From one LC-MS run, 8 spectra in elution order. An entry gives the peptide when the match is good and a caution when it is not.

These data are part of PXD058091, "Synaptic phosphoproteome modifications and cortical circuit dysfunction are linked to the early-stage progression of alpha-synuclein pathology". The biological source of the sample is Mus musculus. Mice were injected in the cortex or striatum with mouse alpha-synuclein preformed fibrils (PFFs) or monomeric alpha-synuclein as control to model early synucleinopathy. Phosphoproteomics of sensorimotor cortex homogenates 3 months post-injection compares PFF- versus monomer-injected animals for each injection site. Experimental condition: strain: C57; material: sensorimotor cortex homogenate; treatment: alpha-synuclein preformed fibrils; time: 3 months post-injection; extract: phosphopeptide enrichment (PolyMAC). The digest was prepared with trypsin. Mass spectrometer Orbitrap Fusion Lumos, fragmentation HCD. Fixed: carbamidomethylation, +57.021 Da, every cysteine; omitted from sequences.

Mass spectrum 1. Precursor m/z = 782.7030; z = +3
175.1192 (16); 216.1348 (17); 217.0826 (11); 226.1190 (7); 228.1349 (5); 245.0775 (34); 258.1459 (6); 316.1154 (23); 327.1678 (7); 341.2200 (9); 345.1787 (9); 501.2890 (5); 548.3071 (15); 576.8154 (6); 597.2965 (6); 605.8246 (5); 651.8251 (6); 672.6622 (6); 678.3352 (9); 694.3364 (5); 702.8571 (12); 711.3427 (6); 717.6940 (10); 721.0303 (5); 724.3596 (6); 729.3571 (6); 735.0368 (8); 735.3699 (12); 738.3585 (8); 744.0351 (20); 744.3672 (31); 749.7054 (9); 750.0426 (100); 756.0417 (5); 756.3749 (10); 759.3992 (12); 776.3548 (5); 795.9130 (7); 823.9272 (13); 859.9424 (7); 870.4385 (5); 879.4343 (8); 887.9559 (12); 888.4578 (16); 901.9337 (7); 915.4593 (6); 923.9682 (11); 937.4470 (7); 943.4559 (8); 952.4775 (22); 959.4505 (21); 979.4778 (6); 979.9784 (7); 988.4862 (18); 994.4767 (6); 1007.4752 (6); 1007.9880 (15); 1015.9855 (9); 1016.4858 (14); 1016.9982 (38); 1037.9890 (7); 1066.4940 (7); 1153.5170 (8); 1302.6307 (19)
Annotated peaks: y12 = 1302.63 | y12++ = 651.83 | y16++ = 901.93 | y17++ = 959.45 | y18++ = 1015.99 | b2 = 245.08 | b3 = 316.12 | y2-NH3 = 258.15 | y18-NH3++ = 1007.48 | a2 = 217.08 | y18++ 13C = 1016.49
Best hit: DEALDEENKPGGQQDKTSEQK
Confidence in the match: 0.90
Not ruled out: none close
Monoisotopic mass: 2345.0619 Da | Share of listed intensity explained: 20% | Measured neutral mass: 2345.087 Da

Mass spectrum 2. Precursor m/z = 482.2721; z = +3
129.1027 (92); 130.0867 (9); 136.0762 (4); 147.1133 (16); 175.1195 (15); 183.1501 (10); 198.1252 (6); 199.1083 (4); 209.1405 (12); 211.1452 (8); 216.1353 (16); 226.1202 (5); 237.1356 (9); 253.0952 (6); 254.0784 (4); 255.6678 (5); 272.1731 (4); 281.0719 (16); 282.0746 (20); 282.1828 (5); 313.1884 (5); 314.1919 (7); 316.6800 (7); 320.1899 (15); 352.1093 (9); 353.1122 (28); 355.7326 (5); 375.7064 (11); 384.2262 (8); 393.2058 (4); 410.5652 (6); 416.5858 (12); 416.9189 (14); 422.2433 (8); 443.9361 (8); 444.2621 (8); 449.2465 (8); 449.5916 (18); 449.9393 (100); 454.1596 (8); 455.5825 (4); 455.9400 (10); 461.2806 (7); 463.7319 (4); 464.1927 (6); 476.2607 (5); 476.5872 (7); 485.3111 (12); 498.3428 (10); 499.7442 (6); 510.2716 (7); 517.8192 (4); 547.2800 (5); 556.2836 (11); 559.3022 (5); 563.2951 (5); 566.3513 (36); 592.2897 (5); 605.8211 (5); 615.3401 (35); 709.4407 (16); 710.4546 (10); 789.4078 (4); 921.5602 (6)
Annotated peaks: y1 = 147.11 | y5 = 485.31 | y7 = 710.45 | y7++ = 355.73 | y10++ = 510.27 | y12++ = 615.34 | y12+++ = 410.57 | b2 = 216.14 | b3 = 313.19 | y1-H2O = 129.10 | y1-NH3 = 130.09 | y10-H3PO4 = 921.56 | y10-H3PO4++ = 461.28 | y11-H3PO4++ = 517.82 | y12-H3PO4++ = 566.35 | b2-H2O = 198.13 | b2-NH3 = 199.11 | int PGA = 226.12 | int PLA = 282.18 | int AS(+79.97)PK = 464.19
Best hit: SKPLAAS(+79.97)PKPGALK
Confidence in the match: 0.90
Not ruled out: none close
Monoisotopic mass: 1443.7851 Da | Share of listed intensity explained: 37% | Measured neutral mass: 1443.794 Da

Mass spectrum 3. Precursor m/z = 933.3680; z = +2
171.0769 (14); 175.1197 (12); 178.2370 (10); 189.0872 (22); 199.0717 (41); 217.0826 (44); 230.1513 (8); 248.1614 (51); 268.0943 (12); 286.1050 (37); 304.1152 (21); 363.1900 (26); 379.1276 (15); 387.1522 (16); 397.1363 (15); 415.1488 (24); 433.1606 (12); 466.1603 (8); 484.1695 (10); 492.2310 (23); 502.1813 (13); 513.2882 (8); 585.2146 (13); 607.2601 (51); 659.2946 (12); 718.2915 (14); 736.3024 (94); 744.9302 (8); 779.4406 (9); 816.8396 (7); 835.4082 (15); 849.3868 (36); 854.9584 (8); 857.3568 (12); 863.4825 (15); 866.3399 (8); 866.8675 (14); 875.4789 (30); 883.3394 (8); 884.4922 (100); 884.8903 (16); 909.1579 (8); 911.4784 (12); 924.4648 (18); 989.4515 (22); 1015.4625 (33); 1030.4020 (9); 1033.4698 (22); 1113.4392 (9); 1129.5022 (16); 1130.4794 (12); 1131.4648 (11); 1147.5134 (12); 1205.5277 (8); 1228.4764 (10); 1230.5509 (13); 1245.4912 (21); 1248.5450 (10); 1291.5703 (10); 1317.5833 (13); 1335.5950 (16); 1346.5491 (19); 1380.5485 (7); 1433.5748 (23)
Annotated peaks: y2 = 248.16 | y3 = 363.19 | y4 = 492.23 | y5 = 607.26 | y6 = 736.30 | y7 = 849.39 | y8 = 1030.40 | y10 = 1245.49 | y11 = 1346.55 | y12 = 1433.57 | b2 = 217.08 | b3 = 304.12 | b4 = 433.16 | y2-H2O = 230.15 | y6-H2O = 718.29 | y9-H3PO4 = 1033.47 | y9-H2O = 1113.44 | y10-H3PO4 = 1147.51 | y10-NH3 = 1228.48 | y12-H3PO4 = 1335.60 | b2-H2O = 199.07 | b3-H2O = 286.11 | b4-H2O = 415.15 | b5-H2O = 502.18 | a2 = 189.09
Best hit: ESSESTNTT(+79.97)IEDEDTK
Confidence in the match: 0.60
Not ruled out: ESSESTNT(+79.97)TIEDEDTK (0.40)
Measured neutral mass: 1864.721 Da

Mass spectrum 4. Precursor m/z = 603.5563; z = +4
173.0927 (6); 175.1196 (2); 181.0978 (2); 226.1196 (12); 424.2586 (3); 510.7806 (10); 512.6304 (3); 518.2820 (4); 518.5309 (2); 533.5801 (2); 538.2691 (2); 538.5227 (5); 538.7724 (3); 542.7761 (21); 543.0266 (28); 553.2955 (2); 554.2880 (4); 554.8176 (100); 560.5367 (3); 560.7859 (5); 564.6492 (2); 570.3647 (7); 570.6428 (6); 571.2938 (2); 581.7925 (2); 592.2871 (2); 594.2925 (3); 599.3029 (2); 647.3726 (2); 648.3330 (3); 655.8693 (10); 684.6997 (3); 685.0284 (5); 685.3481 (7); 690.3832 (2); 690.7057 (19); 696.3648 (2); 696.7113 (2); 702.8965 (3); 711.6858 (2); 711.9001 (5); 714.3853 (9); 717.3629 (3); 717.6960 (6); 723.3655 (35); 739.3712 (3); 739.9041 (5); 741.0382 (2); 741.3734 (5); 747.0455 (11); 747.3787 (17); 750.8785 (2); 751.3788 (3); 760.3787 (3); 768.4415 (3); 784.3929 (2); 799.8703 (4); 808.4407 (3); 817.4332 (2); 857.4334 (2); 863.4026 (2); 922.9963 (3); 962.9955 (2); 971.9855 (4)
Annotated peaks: y5 = 570.36 | y11++ = 655.87 | y12++ = 739.37 | y14++ = 857.43 | y16++ = 971.99 | y16+++ = 648.33 | y18+++ = 723.37 | y18++++ = 542.78 | y19+++ = 747.05 | y19++++ = 560.54 | b2 = 173.09 | y12-H3PO4++ = 690.38 | y14-H3PO4++ = 808.44 | y16-H3PO4++ = 923.00 | b3-H2O = 226.12 | parent-NH3++++ = 599.30 | int PPTK = 424.26 | int PQTQH = 592.29 | int PMRQVE = 741.37 | y18++++ 13C = 543.03 | y19++++ 13C = 560.79 | y19+++ 13C = 747.38
Best hit: ATAPQTQHVS(+79.97)PMRQVEPPTKK
Confidence in the match: 0.90
Not ruled out: none close
Monoisotopic mass: 2410.1828 Da | Share of listed intensity explained: 43% | Measured neutral mass: 2410.196 Da

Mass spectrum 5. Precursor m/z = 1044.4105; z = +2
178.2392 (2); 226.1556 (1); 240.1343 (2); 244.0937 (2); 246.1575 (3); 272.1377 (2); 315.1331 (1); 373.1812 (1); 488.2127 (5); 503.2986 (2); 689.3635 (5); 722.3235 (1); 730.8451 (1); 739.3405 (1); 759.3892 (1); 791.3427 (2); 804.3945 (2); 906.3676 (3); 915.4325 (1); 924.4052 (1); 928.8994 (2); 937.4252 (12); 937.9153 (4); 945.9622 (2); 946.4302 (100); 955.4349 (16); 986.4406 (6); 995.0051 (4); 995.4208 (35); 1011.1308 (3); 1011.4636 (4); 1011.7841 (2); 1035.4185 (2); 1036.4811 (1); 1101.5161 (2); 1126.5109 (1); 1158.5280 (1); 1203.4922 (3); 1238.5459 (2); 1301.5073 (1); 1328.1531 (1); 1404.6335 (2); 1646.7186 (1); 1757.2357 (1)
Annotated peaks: y2 = 246.16 | y4 = 503.30 | y6 = 689.36 | y7 = 804.39 | b2 = 272.14 | b3 = 373.18 | b4 = 488.21 | b6 = 722.32 | y10-H3PO4 = 1101.52 | b7-H3PO4 = 791.34 | b8-H3PO4 = 906.37 | parent-H3PO4++ = 995.42 | parent-H2O++ = 1035.42
Best hit: RDTDAYS(+79.97)DLS(+79.97)DGEKEAR
Confidence in the match: 0.99
Not ruled out: none close
Monoisotopic mass: 2086.7882 Da | Share of listed intensity explained: 25% | Measured neutral mass: 2086.806 Da

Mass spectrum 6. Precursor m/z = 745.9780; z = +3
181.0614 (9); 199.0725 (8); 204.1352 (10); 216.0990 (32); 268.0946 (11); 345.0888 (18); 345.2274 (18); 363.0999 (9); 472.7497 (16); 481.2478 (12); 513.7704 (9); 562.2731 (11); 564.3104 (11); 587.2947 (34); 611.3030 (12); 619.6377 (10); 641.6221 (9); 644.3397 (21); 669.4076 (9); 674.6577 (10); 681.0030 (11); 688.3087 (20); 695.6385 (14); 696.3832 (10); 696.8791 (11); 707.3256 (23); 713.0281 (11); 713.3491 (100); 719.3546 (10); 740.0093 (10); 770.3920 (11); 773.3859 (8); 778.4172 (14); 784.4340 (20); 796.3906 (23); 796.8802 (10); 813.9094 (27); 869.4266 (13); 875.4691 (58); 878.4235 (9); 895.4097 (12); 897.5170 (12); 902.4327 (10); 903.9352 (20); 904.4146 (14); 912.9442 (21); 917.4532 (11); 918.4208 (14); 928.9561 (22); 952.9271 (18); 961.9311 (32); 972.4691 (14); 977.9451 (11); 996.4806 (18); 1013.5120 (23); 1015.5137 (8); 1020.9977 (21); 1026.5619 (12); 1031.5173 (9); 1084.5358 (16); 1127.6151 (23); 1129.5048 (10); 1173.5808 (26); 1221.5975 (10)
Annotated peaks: y6 = 669.41 | y7 = 784.43 | y8 = 897.52 | y9 = 1026.56 | y10 = 1127.62 | y10++ = 564.31 | b2 = 216.10 | y14-H3PO4++ = 770.39 | y15-H3PO4++ = 813.91 | y16-H3PO4++ = 878.42 | y17-H3PO4++ = 961.93 | b2-NH3 = 199.07
Best hit: SQS(+79.97)ESS(+79.97)DEVTELDLSHGKK
Confidence in the match: 0.85
Not ruled out: SQS(+79.97)ES(+79.97)SDEVTELDLSHGKK (0.10); SQSES(+79.97)S(+79.97)DEVTELDLSHGKK (0.05)
Monoisotopic mass: 2234.8981 Da | Share of listed intensity explained: 19% | Measured neutral mass: 2234.912 Da

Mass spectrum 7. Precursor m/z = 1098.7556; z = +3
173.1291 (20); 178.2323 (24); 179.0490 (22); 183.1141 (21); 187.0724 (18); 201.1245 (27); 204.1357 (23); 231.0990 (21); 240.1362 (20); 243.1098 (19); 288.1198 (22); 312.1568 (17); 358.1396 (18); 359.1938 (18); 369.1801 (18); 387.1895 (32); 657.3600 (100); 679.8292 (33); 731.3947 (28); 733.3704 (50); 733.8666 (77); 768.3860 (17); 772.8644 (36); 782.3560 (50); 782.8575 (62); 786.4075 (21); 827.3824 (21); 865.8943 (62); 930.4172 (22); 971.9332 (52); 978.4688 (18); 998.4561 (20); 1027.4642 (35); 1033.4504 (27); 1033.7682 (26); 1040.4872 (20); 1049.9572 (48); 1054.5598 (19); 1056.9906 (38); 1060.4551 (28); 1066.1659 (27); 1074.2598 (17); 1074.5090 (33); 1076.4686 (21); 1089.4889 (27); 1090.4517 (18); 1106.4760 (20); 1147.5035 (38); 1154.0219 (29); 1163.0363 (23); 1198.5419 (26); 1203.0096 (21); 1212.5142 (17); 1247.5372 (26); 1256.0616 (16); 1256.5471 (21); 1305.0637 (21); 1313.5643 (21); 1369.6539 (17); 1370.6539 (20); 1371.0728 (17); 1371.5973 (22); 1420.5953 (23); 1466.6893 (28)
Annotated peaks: y2 = 204.14 | y6 = 657.36 | y7 = 786.41 | y12++ = 679.83 | y14++ = 772.86 | y16++ = 865.89 | y17++ = 930.42 | b3 = 243.11 | b4 = 358.14 | y7-H2O = 768.39 | y18-H3PO4++ = 971.93 | y20-H3PO4++ = 1056.99 | y21-H3PO4++ = 1147.50 | y23-H3PO4++ = 1247.54 | y24-H3PO4++ = 1305.06 | int EEK-H2O = 369.18 | int EEK = 387.19
Best hit: GGQDDDDAET(+79.97)GLT(+79.97)EGEGEGEEEKEPENLGK
Confidence in the match: 0.90
Not ruled out: none close
Monoisotopic mass: 3293.2294 Da | Share of listed intensity explained: 32% | Measured neutral mass: 3293.245 Da

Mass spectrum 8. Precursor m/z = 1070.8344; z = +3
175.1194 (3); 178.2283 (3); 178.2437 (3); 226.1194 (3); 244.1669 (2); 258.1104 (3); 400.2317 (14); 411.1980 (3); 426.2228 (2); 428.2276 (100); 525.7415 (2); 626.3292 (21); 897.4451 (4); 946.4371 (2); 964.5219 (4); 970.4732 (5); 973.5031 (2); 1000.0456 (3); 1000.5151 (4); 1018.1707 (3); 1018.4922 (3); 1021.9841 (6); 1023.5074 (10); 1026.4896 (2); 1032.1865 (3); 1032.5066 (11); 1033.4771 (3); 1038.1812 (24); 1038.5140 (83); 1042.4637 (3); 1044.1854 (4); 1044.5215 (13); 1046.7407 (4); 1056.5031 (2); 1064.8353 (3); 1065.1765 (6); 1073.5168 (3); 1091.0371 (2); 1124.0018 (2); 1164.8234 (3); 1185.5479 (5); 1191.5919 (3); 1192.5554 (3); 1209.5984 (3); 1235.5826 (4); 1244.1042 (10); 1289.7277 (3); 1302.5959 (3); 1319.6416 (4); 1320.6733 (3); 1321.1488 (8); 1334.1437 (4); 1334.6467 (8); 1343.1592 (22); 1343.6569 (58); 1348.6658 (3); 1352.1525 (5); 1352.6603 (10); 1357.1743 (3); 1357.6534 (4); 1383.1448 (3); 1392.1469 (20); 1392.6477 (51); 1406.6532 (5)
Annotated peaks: y1 = 175.12 | y3 = 400.23 | y5 = 626.33 | y8++ = 525.74 | y16++ = 946.44 | y19++ = 1124.00 | y24++ = 1392.15 | b4 = 428.23 | b8++ = 426.22 | b9 = 964.52 | b22++ = 1209.60 | y16-H3PO4++ = 897.45 | y18-H3PO4++ = 1026.49 | y24-H3PO4++ = 1343.16 | y24-H2O++ = 1383.14 | b4-NH3 = 411.20 | b23-H3PO4++ = 1244.10 | b25-H3PO4++ = 1357.17 | parent-H3PO4+++ = 1038.18 | parent-H2O+++ = 1064.84 | parent-NH3+++ = 1065.18 | int PQ = 226.12 | int GAE = 258.11 | parent-H3PO4+++ 13C = 1038.51 | y24-H3PO4++ 13C = 1343.66 | y24++ 13C = 1392.65
Best hit: RVGDPPQTLPEEPMEVQGAERTS(+79.97)PEPQR
Confidence in the match: 0.85
Not ruled out: RVGDPPQTLPEEPMEVQGAERT(+79.97)SPEPQR (0.05)
Monoisotopic mass: 3209.4813 Da | Share of listed intensity explained: 73% | Measured neutral mass: 3209.481 Da